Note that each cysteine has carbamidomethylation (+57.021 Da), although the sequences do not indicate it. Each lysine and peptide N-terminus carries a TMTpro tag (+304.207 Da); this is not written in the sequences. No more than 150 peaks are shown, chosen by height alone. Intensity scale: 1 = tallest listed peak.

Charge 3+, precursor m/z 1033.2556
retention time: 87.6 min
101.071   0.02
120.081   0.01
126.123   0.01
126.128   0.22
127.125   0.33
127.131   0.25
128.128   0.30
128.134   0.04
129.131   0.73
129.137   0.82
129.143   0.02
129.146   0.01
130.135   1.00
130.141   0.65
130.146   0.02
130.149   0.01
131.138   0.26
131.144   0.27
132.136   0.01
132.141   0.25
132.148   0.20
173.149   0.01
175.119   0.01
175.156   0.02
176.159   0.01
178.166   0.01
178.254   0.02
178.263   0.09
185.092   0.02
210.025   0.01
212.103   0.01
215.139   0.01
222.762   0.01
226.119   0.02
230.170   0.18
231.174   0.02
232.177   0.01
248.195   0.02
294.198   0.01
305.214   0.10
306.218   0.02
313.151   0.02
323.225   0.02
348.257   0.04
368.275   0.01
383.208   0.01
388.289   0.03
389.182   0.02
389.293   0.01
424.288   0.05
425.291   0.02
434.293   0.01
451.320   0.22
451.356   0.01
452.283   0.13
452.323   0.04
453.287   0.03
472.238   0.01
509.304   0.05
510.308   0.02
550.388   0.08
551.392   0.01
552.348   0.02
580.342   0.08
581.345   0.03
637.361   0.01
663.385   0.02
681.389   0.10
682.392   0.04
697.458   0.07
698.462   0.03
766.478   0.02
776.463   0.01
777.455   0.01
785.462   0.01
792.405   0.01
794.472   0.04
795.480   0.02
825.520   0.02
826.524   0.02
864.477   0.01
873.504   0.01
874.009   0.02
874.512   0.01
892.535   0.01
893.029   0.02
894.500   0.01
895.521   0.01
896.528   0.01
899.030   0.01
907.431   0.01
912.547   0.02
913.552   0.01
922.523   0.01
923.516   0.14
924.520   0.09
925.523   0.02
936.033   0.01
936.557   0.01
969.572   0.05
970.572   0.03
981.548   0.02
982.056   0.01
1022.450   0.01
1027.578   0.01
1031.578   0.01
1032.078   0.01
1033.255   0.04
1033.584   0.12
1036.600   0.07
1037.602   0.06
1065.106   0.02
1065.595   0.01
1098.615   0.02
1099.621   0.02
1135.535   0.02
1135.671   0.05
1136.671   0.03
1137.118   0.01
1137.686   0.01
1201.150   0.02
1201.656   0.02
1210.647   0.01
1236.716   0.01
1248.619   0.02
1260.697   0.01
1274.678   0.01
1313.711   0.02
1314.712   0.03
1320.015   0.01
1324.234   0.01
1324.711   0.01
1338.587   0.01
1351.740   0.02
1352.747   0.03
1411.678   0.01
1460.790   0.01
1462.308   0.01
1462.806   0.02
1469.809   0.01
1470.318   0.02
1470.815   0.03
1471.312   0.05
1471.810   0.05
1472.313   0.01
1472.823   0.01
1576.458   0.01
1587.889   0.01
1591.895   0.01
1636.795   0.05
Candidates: {"FGATLEIVTDKSQEGSQFVK selected as M+1": "90%"}
Modified residues: only the fixed ones
Calculated monoisotopic mass: 3095.7325 Da
Intensity explained: 84%
Cleavages seen: 19 of 19
From protein: Eukaryotic peptide chain release factor subunit 1 (Etf1, Q8BWY3)
Measured neutral mass: 3096.745 Da (M+1 peak)
Residues whose order the peaks leave open: none
What each peak is:
101.07,imm Q
120.08,imm F
126.12,reporter ion
126.13,reporter ion
127.13,reporter ion
127.13,reporter ion
128.13,reporter ion
128.13,reporter ion
129.13,reporter ion
129.14,reporter ion
129.14,reporter ion
129.15,reporter ion
130.14,reporter ion
130.14,reporter ion
130.15,reporter ion
131.14,reporter ion
131.14,reporter ion
132.14,reporter ion
132.14,reporter ion
132.15,reporter ion
215.14,TL internal
305.21,tag ion
306.22,tag ion+i
424.29,a1
425.29,a1+i
434.29,y1-17
451.32,y1
452.28,b1
452.32,y1+i
453.29,b1+i
509.30,b2
510.31,b2+i
550.39,y2
551.39,y2+i
552.35,a3
580.34,b3
581.35,b3+i
663.39,b4-18
681.39,b4
682.39,b4+i
697.46,y3
698.46,y3+i
766.48,a5
776.46,b5-18
794.47,b5
795.48,b5+i
825.52,y4
826.52,y4+i
873.50,y10^2
874.01,y10^2+i
874.51,y10^2+2i
892.54,b11^2
893.03,b11^2+i
895.52,y5-17
896.53,y5-17+i
912.55,y5
913.55,y5+i
923.52,b6
924.52,b6+i
925.52,b6+2i
936.03,b12^2
969.57,y6
970.57,y6+i
981.55,y12^2
982.06,y12^2+i
1036.60,b7
1037.60,b7+i
1098.62,y7
1099.62,y7+i
1135.67,b8
1136.67,b8+i
1236.72,b9
1313.71,y9
1314.71,b19-18^2
1351.74,b10
1352.75,b10+i

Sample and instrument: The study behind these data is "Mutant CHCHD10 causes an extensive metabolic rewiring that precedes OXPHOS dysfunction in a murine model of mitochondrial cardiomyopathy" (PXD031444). The sample was taken from Mus musculus. The digest was prepared with trypsin. Run on Orbitrap Fusion Lumos, fragmented with HCD.